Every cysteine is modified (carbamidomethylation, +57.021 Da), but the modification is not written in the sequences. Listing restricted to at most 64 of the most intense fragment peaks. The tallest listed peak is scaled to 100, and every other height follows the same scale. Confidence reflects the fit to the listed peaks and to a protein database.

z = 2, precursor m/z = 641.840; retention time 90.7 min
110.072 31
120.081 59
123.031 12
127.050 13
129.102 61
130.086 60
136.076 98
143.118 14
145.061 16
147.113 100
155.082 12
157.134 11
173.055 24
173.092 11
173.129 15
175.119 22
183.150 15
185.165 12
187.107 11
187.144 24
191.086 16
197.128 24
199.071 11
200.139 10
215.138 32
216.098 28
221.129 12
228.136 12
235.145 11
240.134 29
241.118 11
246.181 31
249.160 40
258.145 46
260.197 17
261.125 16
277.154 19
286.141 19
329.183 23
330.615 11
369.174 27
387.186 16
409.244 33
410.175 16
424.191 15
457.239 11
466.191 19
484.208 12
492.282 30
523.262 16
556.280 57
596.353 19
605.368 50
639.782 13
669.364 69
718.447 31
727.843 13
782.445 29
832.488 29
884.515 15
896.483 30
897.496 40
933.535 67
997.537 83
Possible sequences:
* N[Deamidated]GITNLLM[Oxidation]YVK	almost certain
Calculated monoisotopic mass: 1281.6639 Da | Protein's organism: Homo sapiens
Ion assignments:
y1-H2O: 129.10
y1-NH3: 130.09
Y immonium: 136.08
a2: 145.06
y1: 147.11
b2: 173.06
int. IT-CO: 187.14
int. IT-H2O: 197.13
int. NL-CO: 200.14
int. IT: 215.14
int. TN: 216.10
int. NL: 228.14
y2: 246.18
a3: 258.15
int. LM[Oxidation]: 261.13
b3: 286.14
int. ITN: 329.18
b4-H2O: 369.17
b4: 387.19
y3: 409.24
int. M[Oxidation]YV: 410.18
int. LM[Oxidation]Y: 424.19
b5-NH3: 484.21
y4-CH4SO: 492.28
y4: 556.28
y5-CH4SO: 605.37
y5: 669.36
y6-CH4SO: 718.45
y6: 782.45
y7-CH4SO: 832.49
y7: 896.48
y8-CH4SO: 933.54
y8: 997.54

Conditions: This sample is of Homo sapiens origin. Conditions of this sample: strain: VCaP; material: prostate cancer cell line. Protease for the digest: trypsin. For these measurements the instrument was Q Exactive Plus and fragmentation was done by HCD.